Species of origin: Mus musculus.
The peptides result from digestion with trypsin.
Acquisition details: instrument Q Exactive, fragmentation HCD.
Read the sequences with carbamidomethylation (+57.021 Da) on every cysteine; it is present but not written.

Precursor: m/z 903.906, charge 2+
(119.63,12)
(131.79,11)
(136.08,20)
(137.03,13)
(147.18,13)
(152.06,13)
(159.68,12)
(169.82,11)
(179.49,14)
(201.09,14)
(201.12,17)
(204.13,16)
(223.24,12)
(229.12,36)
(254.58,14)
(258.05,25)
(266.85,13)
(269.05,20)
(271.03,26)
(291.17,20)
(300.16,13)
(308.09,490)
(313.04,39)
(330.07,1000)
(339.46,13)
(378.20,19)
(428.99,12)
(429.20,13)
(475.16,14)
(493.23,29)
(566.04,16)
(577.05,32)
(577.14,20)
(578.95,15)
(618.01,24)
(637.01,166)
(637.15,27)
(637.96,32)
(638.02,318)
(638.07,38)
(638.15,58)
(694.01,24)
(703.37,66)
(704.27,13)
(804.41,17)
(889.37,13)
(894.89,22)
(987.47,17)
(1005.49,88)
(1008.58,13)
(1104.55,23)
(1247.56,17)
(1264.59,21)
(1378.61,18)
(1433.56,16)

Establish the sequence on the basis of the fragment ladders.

Converting the precursor at m/z 903.906 (2+) to neutral mass gives 1805.797 Da.

From a start of water plus a proton (19.018), the y ions read from the C-terminal end:
y2 204.13: +185.11 = a gap that fits G + K (order open)
y3 291.17: +87.04 = S
y4 378.20: +87.03 = S
y5 493.23: +115.03 = D
y7 703.37: +210.14 = a gap that fits L/I + P (order open)
y8 804.41: +101.04 = T
y10 1005.49: +201.08 = a gap that fits N + S (order open)
y11 1104.55: +99.06 = V
y12 1264.59: +160.04 = C(+57.02)
y13 1378.61: +114.02 = N
MH+ minus the last y ion: 428.19 = a gap (residues unknown)

In the b series, reading runs from the N-terminus and begins at a proton (1.007):
b2 229.12: +228.11 = a gap that fits D + L/I, or E + V, or M + P (order open)
b3 300.16: +71.04 = A
b4 429.20: +129.04 = E
b? 889.37: +460.17 = a gap (residues unknown)

The complement of y 1005.49 lies 87.05 from b 889.37: S
The complement of y 804.41 lies 114.03 from b 889.37: N

So far the sequence reads (228.11 Da)AENCVSNT(210.14 Da)DSS(185.11 Da), with masses in place of the unread parts.

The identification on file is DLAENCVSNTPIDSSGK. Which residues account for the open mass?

228.11: DL, 228.111 by calculation
210.14: PI, 210.137 by calculation
185.11: GK, 185.116 by calculation
Total: 1805.810 Da calculated, 1805.797 Da from the precursor.

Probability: 0.90
Ion assignments: {"y2 +GK": 204.13, "y3 +S": 291.17, "y4 +S": 378.20, "y5 +D": 493.23, "y7 +PI": 703.37, "y8 +T": 804.41, "y10 +SN": 1005.49, "y11 +V": 1104.55, "y12 +C": 1264.59, "y13 +N": 1378.61, "b2 +DL": 229.12, "b3 +A": 300.16, "b4 +E": 429.20, "b8": 889.37, "y10-H2O": 987.47, "y12-NH3": 1247.56, "a2": 201.12, "precursor-H2O^2+": 894.89}